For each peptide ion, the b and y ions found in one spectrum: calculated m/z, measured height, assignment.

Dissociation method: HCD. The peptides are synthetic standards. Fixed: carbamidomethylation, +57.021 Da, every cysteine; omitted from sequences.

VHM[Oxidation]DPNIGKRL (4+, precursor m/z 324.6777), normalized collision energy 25
132.10 7 y1+
192.59 5 b3++
237.13 41 b2+
237.16 12 y4++
250.10 13 b4++
266.50 33 y7+++
288.20 6 y2+
293.71 18 y5++
350.73 21 y6++
384.17 21 b3+
399.25 100 y7++
399.55 23 y10+++
456.77 8 y8++
473.32 52 y4+
499.20 21 b4+
586.40 20 y5+
700.45 11 y6+

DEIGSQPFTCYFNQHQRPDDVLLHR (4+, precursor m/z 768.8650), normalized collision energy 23
175.12 2 y1+
245.08 52 b2+
358.16 11 b3+
415.18 6 b4+
502.21 4 b5+
560.81 1 y9++
592.31 1 y14+++
624.84 3 y10++
630.27 4 b6+
637.41 2 y5+
646.66 1 y15+++
693.37 3 y11++
700.01 2 y16+++
733.69 4 y17+++
752.44 2 y6+
757.40 2 y12++
782.71 3 y18+++
814.42 3 y13++
815.06 100 y19+++
857.75 5 y20+++
874.39 1 b8+
886.76 8 y21+++
887.96 3 y14++
905.77 46 y22+++
943.46 14 y23+++
964.52 1 y8+
969.49 4 y15++
1049.51 3 y16++
1100.03 5 y17++
1173.56 1 y18++
1222.09 12 y19++

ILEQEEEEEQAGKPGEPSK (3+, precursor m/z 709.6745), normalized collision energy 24
147.11 1 y1+
227.18 42 b2+
234.14 1 y2+
307.66 1 y6++
331.20 6 y3+
356.22 10 b3+
371.71 1 y7++
400.22 2 y8++
435.74 2 y9++
460.24 1 y4+
484.28 4 b4+
499.77 2 y10++
517.26 1 y5+
564.29 3 y11++
613.32 3 b5+
614.31 15 y6+
628.81 6 y12++
693.33 11 y13++
742.36 1 b6+
742.41 1 y7+
757.35 1 b13++
757.85 19 y14++
799.43 4 y8+
822.37 26 y15++
870.47 2 y9+
871.40 1 b7+
886.40 31 y16++
898.91 1 b16++
950.92 100 y17++
990.96 1 b18++
998.53 1 y10+
1000.45 1 b8+
1007.47 22 y18++
1127.57 1 y11+
1129.49 1 b9+
1256.61 1 y12+
1257.55 1 b10+
1328.59 1 b11+
1385.61 1 b12+
1514.70 1 y14+

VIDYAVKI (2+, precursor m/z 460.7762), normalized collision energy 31
132.10 15 y1+
213.16 29 b2+
260.20 100 y2+
328.19 20 b3+
359.27 27 y3+
430.30 12 y4+
562.29 9 b5+
593.37 19 y5+
708.39 54 y6+
821.48 24 y7+

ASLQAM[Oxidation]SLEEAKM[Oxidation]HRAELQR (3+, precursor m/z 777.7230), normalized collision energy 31
159.08 16 b2+
175.12 20 y1+
272.16 10 b3+
400.22 20 b4+
416.26 7 y3+
471.26 12 b5+
528.77 5 y8++
628.34 15 y10++
692.86 16 y11++
757.38 45 y12++
813.92 28 y13++
857.44 77 y14++
930.96 48 y15++
966.47 100 y16++
1030.50 25 y17++

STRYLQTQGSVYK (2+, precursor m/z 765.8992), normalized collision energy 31
147.11 36 y1+
310.18 100 y2+
409.24 20 y3+
621.34 24 b5+
749.39 23 b6+
850.44 19 b7+
978.50 24 b8+
1122.55 35 b10+
1384.69 19 b12+

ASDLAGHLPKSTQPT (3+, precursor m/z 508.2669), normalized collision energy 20
120.07 1 y1+
159.08 13 b2+
217.12 86 y2+
274.10 10 b3+
326.66 1 b7++
379.71 1 y7++
383.20 1 b8++
387.19 6 b4+
458.22 6 b5+
495.77 1 b10++
504.78 1 y9++
515.25 1 b6+
533.29 5 y10++
568.81 12 y11++
589.81 2 b12++
625.35 10 y12++
652.30 3 b7+
653.84 100 b13++
682.86 43 y13++
726.38 17 y14++
758.40 5 y7+
765.39 7 b8+
862.44 1 b9+
871.49 1 y8+

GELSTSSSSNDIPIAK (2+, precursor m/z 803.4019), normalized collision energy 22
147.11 6 y1+
187.07 8 b2+
218.15 10 y2+
300.16 12 b3+
331.23 2 y3+
387.19 12 b4+
428.29 100 y4+
488.24 4 b5+
516.27 1 y10++
541.37 5 y5+
559.79 1 y11++
575.27 5 b6+
610.31 2 y12++
653.83 7 y13++
656.40 2 y6+
662.30 3 b7+
710.37 12 y14++
749.33 2 b8+
770.44 5 y7+
857.47 13 y8+
944.50 16 y9+
1031.54 19 y10+
1065.43 5 b11+
1118.57 22 y11+
1178.52 20 b12+
1219.62 11 y12+
1275.57 1 b13+
1306.65 11 y13+
1388.65 3 b14+
1419.73 1 y14+
1459.69 1 b15+

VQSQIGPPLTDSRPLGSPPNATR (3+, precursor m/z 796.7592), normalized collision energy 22
175.12 1 y1+
228.13 33 b2+
315.17 6 b3+
328.18 1 y6++
443.22 13 b4+
505.27 1 y10++
556.31 25 b5+
583.33 1 y11++
613.33 10 b6+
626.84 8 y12++
655.35 1 y6+
684.35 1 y13++
690.37 2 b13++
734.88 3 y14++
791.42 19 y15++
799.41 1 y8+
839.95 2 y16++
867.46 1 b17++
888.47 47 y17++
916.98 100 y18++
920.52 1 b9+
973.53 23 y19++
1009.54 1 y10+
1037.56 7 y20++
1081.07 36 y21++
1136.59 1 b11+
1252.68 1 y12+

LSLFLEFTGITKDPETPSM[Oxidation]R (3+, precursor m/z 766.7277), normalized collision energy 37
175.12 35 y1+
201.12 75 b2+
314.21 22 b3+
461.28 12 b4+
506.24 32 y4+
538.76 6 y9++
607.29 17 y5+
724.86 6 y13++
798.39 13 y14++
833.38 100 y7+
862.91 7 y15++
948.41 23 y8+
1076.50 10 y9+
1177.55 14 y10+

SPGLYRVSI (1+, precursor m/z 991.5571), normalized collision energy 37
185.09 18 b2+
242.11 100 b3+
355.20 38 b4+
518.26 16 b5+
637.37 13 y5+
674.36 55 b6+
773.43 14 b7+
860.46 25 b8+
904.53 10 y8+

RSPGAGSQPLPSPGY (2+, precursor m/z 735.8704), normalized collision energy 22
239.10 1 y2+
244.14 6 b2+
336.16 83 y3+
398.21 1 b4+
419.71 1 b9++
423.19 3 y4+
469.25 3 b5+
476.25 3 b10++
520.24 85 y5+
524.78 4 b11++
526.27 1 b6+
568.30 5 b12++
613.31 3 b7+
616.82 3 b13++
633.32 1 y6+
645.33 9 b14++
730.38 24 y7+
741.36 29 b8+
838.42 1 b9+
858.44 1 y8+
945.47 1 y9+
951.50 100 b10+
1002.49 2 y10+
1048.55 2 b11+
1073.53 1 y11+
1135.59 48 b12+
1227.60 5 y13+
1289.66 1 b14+

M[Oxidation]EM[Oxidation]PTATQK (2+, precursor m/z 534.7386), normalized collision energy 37
147.11 23 y1+
275.17 9 y2+
277.09 32 b2+
376.22 21 y3+
424.12 17 b3+
447.26 18 y4+
645.36 100 y6+
792.39 16 y7+